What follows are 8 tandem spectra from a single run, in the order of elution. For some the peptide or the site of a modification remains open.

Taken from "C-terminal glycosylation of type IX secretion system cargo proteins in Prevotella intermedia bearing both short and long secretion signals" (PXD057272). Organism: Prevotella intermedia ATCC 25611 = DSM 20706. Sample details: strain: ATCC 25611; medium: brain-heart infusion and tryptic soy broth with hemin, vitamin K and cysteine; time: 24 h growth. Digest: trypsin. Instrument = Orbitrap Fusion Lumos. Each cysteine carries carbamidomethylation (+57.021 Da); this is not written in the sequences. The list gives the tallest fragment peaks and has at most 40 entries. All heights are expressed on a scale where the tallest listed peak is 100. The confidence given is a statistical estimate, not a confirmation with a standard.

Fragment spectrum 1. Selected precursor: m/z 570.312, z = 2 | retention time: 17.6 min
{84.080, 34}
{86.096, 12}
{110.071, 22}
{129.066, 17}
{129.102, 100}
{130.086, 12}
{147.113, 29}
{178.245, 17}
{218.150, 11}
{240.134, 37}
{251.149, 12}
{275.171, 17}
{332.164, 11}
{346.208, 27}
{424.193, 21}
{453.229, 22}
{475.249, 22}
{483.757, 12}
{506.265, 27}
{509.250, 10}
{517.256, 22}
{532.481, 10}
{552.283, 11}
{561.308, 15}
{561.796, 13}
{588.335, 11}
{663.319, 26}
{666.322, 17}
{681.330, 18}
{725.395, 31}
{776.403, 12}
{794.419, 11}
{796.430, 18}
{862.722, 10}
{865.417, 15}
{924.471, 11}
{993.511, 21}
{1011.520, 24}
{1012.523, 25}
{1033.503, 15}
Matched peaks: 147.11 (y1); 218.15 (y2); 275.17 (y3); 346.21 (y4); 475.25 (y5); 588.34 (y6); 725.40 (y7); 796.43 (y8); 1011.52 (y10); 506.27 (y10++); 552.28 (b5); 794.42 (b7); 993.51 (b10); 129.10 (y1-H2O); 130.09 (y1-NH3); 776.40 (b7-H2O); 453.23 (b9-NH3++); 561.31 (prec-H2O++); 561.80 (prec-NH3++); 129.07 (int(AG)); 251.15 (int(HI)); 424.19 (int(SQAH)); 84.08 (immonium K-NH3); 86.10 (immonium L/I); 110.07 (immonium H); 1012.52 (y10 iso1)
Top candidate: KSQAHIEAGAK
Estimated confidence: firm, 99%
Not ruled out: n/a

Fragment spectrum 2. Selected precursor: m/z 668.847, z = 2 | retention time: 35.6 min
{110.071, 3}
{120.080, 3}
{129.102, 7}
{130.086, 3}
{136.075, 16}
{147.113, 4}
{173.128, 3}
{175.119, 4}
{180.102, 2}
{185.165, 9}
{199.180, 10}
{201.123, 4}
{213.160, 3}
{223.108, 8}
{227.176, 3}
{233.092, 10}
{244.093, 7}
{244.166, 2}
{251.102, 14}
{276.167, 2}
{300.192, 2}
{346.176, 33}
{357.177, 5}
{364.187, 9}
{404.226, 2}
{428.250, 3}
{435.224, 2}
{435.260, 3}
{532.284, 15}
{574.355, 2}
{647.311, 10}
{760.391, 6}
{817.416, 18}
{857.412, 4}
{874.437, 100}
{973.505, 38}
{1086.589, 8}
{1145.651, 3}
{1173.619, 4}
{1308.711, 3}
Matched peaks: 175.12 (y1); 276.17 (y2); 404.23 (y3); 532.28 (y4); 647.31 (y5); 760.39 (y6); 817.42 (y7); 874.44 (y8); 973.51 (y9); 1086.59 (y10); 1173.62 (y11); 251.10 (b2); 364.19 (b3); 857.41 (y8-NH3); 233.09 (b2-H2O); 346.18 (b3-H2O); 223.11 (a2); 173.13 (int(SL-CO)); 185.17 (int(LV-CO)); 201.12 (int(SL)); 213.16 (int(LV)); 244.09 (int(N[+0.9840]Q)); 300.19 (int(SLV)); 357.18 (int(LN[+0.9840]Q)); 136.08 (immonium Y)
Top candidate: YSLVGGLN[+0.9840]QQTR
Estimated confidence: firm, 98%
Not ruled out: n/a

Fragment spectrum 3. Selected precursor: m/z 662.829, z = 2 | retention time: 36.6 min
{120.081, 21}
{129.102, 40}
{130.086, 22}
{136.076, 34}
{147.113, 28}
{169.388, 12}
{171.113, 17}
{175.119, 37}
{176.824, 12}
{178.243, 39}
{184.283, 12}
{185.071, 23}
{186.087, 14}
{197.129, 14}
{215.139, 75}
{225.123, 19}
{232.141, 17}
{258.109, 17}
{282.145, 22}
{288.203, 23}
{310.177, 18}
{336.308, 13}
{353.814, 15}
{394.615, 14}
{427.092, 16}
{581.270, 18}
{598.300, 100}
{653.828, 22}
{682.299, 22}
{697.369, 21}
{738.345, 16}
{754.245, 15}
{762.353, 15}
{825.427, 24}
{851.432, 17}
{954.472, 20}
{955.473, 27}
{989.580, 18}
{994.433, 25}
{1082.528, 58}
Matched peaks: 175.12 (y1); 598.30 (y4); 697.37 (y5); 825.43 (y6); 954.47 (y7); 1082.53 (y9); 581.27 (y4-NH3); 225.12 (b2-H2O); 282.15 (b3-H2O); 215.14 (a2); 653.83 (prec-H2O++); 171.11 (int(IG)); 258.11 (int(EQ)); 120.08 (immonium F); 136.08 (immonium Y)
Top candidate: EIGAEQVP[+15.9949]YFR
Estimated confidence: fair, 70%
Not ruled out: n/a

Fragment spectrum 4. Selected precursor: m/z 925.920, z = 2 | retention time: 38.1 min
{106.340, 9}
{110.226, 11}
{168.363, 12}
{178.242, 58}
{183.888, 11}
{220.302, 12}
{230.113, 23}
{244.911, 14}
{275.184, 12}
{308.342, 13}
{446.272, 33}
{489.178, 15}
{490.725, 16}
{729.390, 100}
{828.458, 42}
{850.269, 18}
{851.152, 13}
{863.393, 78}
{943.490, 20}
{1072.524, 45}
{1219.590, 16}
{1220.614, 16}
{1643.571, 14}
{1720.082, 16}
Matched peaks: 446.27 (y4); 729.39 (y7); 828.46 (y8); 943.49 (y9); 1072.52 (y10); 1219.59 (y11); 230.11 (b2)
Top candidate: TQAGCNFEDVPADLSAR
Estimated confidence: good, 90%
Not ruled out: n/a

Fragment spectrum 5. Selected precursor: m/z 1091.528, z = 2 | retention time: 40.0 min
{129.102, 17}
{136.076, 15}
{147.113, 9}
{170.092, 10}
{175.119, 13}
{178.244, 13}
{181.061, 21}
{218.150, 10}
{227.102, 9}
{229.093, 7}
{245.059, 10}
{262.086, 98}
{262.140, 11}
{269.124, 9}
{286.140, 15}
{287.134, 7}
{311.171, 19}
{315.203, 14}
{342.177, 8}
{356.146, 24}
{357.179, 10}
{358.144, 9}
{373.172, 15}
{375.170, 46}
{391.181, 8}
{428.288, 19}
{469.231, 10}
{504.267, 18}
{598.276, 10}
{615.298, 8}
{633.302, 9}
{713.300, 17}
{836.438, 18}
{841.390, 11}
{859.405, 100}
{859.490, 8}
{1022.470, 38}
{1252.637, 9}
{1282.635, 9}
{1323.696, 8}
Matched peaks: 147.11 (y1); 262.14 (y2); 391.18 (y3); 504.27 (y4); 633.30 (y5); 859.41 (y7); 1022.47 (y8); 262.09 (b2); 375.17 (b3); 129.10 (y1-H2O); 373.17 (y3-H2O); 615.30 (y5-H2O); 841.39 (y7-H2O); 245.06 (b2-NH3); 311.17 (b3-CH4SO); 358.14 (b3-NH3); 227.10 (int(PE)); 356.15 (int(PEE)); 469.23 (int(PEEI)); 598.28 (int(PEEIE)); 713.30 (int(PEEIED)); 136.08 (immonium Y)
Top candidate: NM[+15.9949]LLGSNGQNIYPEEIEDK selected as M+2
Estimated confidence: fair, 70%
Not ruled out: NM[+15.9949]LLGSN[+0.9840]GQNIYPEEIEDK selected as M+1 (speculative, 15%)

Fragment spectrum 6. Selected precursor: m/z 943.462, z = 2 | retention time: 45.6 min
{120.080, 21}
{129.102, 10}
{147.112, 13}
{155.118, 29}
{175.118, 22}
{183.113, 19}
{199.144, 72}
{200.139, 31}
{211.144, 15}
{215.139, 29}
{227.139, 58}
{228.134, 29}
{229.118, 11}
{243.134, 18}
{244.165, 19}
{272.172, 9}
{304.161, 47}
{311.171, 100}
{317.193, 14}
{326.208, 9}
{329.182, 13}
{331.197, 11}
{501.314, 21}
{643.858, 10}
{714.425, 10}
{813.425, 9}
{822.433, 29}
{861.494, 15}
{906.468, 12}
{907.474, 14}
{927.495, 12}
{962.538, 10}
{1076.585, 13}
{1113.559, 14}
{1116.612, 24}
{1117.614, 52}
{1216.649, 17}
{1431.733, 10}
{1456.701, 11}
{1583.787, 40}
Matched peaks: 175.12 (y1); 317.19 (y3); 501.31 (y5); 714.43 (y7); 861.49 (y8); 962.54 (y9); 1076.59 (y10); 243.13 (b2); 1216.65 (y12-CH4SO); 1431.73 (y15-CH4SO); 215.14 (a2); 120.08 (immonium F)
Top candidate: EIFGGTGM[+15.9949]NTFNVALAAR selected as M+1
Estimated confidence: good, 85%
Not ruled out: EIFGGTGM[+15.9949]N[+0.9840]TFNVALAAR (speculative, 5%)

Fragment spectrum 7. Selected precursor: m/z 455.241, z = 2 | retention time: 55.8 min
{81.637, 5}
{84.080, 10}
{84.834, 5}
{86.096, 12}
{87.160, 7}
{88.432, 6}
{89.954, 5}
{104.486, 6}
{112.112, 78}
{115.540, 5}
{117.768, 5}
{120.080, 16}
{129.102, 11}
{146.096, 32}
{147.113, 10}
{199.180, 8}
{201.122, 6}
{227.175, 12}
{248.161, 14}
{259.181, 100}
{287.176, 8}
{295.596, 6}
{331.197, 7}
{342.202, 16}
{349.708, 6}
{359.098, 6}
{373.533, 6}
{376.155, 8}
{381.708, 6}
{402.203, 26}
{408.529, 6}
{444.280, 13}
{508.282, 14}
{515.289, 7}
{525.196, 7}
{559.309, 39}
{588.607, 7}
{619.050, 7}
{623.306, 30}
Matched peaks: 147.11 (y1); 248.16 (y2); 508.28 (y4); 623.31 (y5); 287.18 (b2); 402.20 (b3); 515.29 (b4); 129.10 (y1-H2O); 331.20 (y3-CH4SO); 444.28 (y4-CH4SO); 559.31 (y5-CH4SO); 146.10 (a1); 259.18 (a2); 342.20 (int(LDL)); 376.16 (int(DLM[+15.9949])); 84.08 (immonium K-NH3); 86.10 (immonium L/I); 120.08 (immonium F)
Top candidate: [+26.0157]-FLDLM[+15.9949]TK
Estimated confidence: good, 85%
Not ruled out: n/a

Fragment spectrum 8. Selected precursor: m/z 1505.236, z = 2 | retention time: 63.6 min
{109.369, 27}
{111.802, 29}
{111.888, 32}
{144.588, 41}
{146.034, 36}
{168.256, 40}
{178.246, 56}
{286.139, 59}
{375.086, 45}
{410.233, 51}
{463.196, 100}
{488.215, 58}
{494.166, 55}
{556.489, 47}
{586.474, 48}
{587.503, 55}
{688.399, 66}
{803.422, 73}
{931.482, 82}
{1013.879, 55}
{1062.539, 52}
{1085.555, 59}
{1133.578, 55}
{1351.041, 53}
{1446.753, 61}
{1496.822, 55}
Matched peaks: 688.40 (y6); 803.42 (y7); 931.48 (y9); 1062.54 (y10); 286.14 (b3)
Top candidate: DLGLM[+15.9949]ATTYGYVYVAQIAMGADQAQTLK selected as M+1
Estimated confidence: tentative, 45%
Not ruled out: DLGLM[+15.9949]ATTYGYVYVAQ[+0.9840]IAMGADQAQTLK (speculative, 15%)